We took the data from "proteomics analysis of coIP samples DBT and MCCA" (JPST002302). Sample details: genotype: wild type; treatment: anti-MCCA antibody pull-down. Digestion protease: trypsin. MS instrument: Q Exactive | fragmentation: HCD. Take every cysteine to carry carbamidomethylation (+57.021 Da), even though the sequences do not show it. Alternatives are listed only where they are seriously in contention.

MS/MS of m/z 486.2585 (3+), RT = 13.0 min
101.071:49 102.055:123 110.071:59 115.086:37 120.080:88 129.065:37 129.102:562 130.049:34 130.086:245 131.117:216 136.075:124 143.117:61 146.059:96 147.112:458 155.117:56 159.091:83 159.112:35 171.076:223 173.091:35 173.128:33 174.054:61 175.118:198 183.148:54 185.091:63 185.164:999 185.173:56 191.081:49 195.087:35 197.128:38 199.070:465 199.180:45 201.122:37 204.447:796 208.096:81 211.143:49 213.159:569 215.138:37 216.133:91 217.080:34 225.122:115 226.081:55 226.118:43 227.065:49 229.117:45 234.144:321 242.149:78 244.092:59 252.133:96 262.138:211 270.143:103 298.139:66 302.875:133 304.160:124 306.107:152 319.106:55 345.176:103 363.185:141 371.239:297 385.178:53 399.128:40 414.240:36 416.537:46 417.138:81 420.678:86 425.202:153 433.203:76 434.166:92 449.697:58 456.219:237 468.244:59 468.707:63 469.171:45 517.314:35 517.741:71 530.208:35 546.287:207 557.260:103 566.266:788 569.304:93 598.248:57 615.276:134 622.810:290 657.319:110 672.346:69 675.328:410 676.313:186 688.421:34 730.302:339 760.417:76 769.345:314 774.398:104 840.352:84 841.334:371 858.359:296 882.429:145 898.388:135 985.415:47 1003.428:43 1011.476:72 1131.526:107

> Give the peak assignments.
147.112 -> y1 +K | 234.144 -> y2 +S | 363.185 -> y3 +E | 676.313 -> y6 +PTD | 517.741 -> y9^2+ +SRD | 1131.526 -> y10 +P | 566.266 -> y10^2+ | 622.810 -> y11^2+ +I | 672.346 -> y12^2+ +V | 213.159 -> b2 +LV | 129.102 -> y1-H2O | 130.086 -> y1-NH3 | 216.133 -> y2-H2O | 345.176 -> y3-H2O | 173.091 -> y3-H2O^2+ | 557.260 -> y10-H2O^2+ | 185.164 -> a2 | 456.219 -> PSRD internal | 530.208 -> PTDES internal | 102.055 -> Imm-E

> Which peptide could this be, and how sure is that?
LVIPSRDPTDESK 0.99

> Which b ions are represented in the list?
b2.

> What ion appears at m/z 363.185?
The m/z 363.185 peak is y3, meaning the last 3 residues (ESK), charge 1+.